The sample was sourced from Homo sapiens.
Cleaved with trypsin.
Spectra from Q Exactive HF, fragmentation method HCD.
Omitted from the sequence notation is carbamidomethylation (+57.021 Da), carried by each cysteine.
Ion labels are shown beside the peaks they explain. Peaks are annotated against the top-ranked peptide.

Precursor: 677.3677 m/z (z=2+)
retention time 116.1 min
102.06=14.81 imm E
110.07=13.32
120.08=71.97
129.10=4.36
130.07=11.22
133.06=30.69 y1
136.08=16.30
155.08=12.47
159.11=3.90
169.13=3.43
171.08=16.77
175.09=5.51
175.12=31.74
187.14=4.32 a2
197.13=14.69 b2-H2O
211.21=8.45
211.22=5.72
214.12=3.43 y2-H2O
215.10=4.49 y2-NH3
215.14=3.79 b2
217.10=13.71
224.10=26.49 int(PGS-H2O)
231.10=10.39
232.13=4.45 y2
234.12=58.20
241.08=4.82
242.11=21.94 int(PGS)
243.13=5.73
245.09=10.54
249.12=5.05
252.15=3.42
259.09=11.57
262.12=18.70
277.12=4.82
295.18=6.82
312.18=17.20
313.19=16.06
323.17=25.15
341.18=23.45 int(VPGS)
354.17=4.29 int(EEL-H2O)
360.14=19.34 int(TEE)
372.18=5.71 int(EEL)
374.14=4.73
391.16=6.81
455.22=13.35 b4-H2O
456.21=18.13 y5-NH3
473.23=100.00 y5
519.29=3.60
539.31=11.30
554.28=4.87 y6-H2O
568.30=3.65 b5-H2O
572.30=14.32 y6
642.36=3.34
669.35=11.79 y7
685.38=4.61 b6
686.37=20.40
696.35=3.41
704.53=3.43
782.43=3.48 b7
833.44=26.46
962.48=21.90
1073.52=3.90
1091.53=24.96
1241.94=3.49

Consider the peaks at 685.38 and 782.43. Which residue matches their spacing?
The residue matching the gap of 97.05 is proline (P), residue mass 97.05.

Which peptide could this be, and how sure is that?
ITEELVPVPGSVN (confidence 99%)

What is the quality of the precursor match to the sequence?
The computed m/z is 677.3666; the error is therefore +1.6 ppm.

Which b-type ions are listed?
b2, b6 and b7.

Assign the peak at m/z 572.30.
At m/z 572.30: y6, corresponding to the last 6 residues (VPGSVN), charge 1+.